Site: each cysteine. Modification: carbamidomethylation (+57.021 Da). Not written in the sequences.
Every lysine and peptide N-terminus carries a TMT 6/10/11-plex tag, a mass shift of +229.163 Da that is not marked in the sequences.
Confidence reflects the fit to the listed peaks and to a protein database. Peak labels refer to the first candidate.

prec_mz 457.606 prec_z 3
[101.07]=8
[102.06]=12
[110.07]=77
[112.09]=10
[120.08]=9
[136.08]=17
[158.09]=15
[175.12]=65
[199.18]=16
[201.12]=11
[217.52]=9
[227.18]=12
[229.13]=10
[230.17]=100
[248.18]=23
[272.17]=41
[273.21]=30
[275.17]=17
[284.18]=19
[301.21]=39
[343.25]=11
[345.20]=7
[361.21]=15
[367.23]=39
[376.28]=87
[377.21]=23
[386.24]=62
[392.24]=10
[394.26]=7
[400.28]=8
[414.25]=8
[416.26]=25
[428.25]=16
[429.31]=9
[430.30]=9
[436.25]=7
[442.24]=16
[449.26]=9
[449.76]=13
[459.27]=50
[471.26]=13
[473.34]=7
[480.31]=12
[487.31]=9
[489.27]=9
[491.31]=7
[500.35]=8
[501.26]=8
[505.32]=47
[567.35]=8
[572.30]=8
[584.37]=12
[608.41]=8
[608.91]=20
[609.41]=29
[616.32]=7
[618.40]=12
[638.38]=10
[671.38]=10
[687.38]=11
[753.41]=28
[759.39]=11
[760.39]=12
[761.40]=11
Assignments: 376.28 [y1+] | 505.32 [y2+] | 618.40 [y3+] | 367.23 [b1+] | 480.31 [b2+] | 567.35 [b3+] | 284.18 [b3++] | 638.38 [b4+] | 753.41 [b5+] | 377.21 [b5++] | 487.31 [y2-H2O+] | 275.17 [b3-H2O++] | 489.27 [b7-H2O++] | 102.06 [immonium E] | 110.07 [immonium H] | 230.17 [whole tag]
Leading candidate: HISADLEK
Probability correct: 0.99
Modified residues: only the fixed ones
Formula: C55[13C]8H105N13[15N]2O18
Calculated monoisotopic mass: 1369.7971 Da
Share of listed intensity explained: 40%
Backbone bonds with an ion: 7 of 7
Observed mass: 1369.796 Da
Specificity: one end was not made by the enzyme

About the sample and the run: Organism(s): Rattus norvegicus. Recorded for this sample: material: adenohypophysis; multiplexed conditions: negative control and GnRH (gonadorelin) treated. Cleaved with trypsin. Fragmentation by HCD; spectra measured on Q Exactive HF.